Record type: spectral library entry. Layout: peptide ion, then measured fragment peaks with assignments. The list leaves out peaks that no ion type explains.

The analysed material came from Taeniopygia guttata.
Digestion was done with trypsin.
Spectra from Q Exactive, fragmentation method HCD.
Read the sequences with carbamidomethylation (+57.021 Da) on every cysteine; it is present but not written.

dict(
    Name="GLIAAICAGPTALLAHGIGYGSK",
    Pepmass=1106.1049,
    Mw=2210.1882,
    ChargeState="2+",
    mz=np.array([171.113,185.129,227.175,256.166,284.197,291.167,327.239,345.158,355.234,398.276,402.180,426.271,454.229,511.252,511.360,539.356,681.357,699.388,721.391,770.423,818.416,836.930,889.453,893.470,928.988,964.508,1002.541,1097.591,1115.619,1186.658,1384.757,1423.761,1441.779,1512.818,1530.845,1654.828,1655.830,1672.848,1700.947,1785.937,1856.973,1928.016]),
    rel_int=np.array([77,63,57,96,367,116,66,57,402,362,53,1000,58,254,117,188,368,63,57,75,430,143,325,82,67,106,226,52,155,93,515,61,816,486,69,61,85,849,64,273,145,79]),
    annotation=["b2","internal IA","internal LI","internal IAA","b3","y3","a4","internal AIC","b4","a5","internal ICAG","b5","y4","y5","a6","b6","y7","b7","y15++","b8","y8","y17++","y9","y18++","y19++","y20++","y10","p-NH3++","y11","y12","y14","y15-H2O","y15","y16","b16","y17-H2O","y17-NH3","y17","b18","y18","y19","y20"]
)
Confidence in the match: 99%

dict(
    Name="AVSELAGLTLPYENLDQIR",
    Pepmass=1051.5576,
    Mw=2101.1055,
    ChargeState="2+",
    mz=np.array([171.113,175.119,187.108,197.129,200.139,215.139,217.081,228.134,240.134,242.150,258.144,330.166,369.175,387.188,401.200,416.262,500.273,553.296,571.312,610.317,628.333,741.407,758.415,824.457,842.458,1147.573,1260.656,1361.708,1474.795,1531.812,1602.846]),
    rel_int=np.array([112,200,41,46,82,52,68,189,53,52,46,103,66,82,76,136,59,58,98,44,80,51,79,93,42,1000,266,409,90,327,164]),
    annotation=["b2","y1","internal VS","internal LT-H2O","internal NL-CO","internal LT","internal SE","internal NL","b3-H2O","internal QI","b3","internal SEL","b4-H2O","b4","internal SELA","y3","b5","b6-H2O","b6","b7-H2O","b7","b8","y6","b9-H2O","b9","y9","y10","y11","y12","y13","y14"]
)
Confidence in the match: 99%

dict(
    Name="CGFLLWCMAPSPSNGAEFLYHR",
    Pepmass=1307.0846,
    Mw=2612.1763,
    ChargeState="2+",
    mz=np.array([300.171,312.178,347.117,460.199,475.242,588.324,735.395,864.442,935.465,992.495,1106.540,1193.581,1273.598,1290.623,1377.650,1456.687,1457.678,1474.708,1528.732,1545.743]),
    rel_int=np.array([28,249,118,28,217,113,141,84,48,226,83,34,20,352,72,42,104,1000,17,256]),
    annotation=["internal LW","y2","b3-H2O","b4-H2O","y3","y4","y5","y6","y7","y8","y9","y10","y11-NH3","y11","y12","y13-H2O","y13-NH3","y13","y14-NH3","y14"]
)
Confidence in the match: 90%